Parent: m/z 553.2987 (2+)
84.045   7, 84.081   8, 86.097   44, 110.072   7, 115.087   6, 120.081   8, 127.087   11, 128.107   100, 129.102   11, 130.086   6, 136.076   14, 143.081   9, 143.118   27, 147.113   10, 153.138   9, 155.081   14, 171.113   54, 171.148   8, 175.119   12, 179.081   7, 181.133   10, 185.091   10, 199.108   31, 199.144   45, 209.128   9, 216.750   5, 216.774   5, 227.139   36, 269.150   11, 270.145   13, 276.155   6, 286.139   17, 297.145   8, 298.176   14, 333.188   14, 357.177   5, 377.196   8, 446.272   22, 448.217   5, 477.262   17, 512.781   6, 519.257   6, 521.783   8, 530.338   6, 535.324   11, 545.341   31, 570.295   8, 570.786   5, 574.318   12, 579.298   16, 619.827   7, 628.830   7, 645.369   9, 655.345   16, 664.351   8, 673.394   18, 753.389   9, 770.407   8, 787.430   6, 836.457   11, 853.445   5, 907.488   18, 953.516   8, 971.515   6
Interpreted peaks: 147.11 y1; 276.16 y2; 574.32 y5; 673.39 y6; 836.46 y7; 907.49 y8; 199.11 b2; 270.15 b3; 129.10 y1-H2O; 130.09 y1-NH3; 171.11 a2; 448.22 internal AYVN; 84.05 immonium E-H2O; 84.08 immonium K-NH3; 86.10 immonium L/I; 136.08 immonium Y
First choice: (+26)-TAAYVNAIEK
Posterior probability: 0.70
Lower-ranked matches: another sequence or form, 0.30
Neutral mass: 1104.583 Da

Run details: Taxonomy: Mus musculus. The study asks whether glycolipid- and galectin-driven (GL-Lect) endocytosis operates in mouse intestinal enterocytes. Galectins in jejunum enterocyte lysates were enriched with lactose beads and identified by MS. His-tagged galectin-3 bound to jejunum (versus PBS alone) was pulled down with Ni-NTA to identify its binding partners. Experimental condition: strain: C57BL/6; material: jejunum enterocytes. Proteins were digested with trypsin. These are HCD spectra.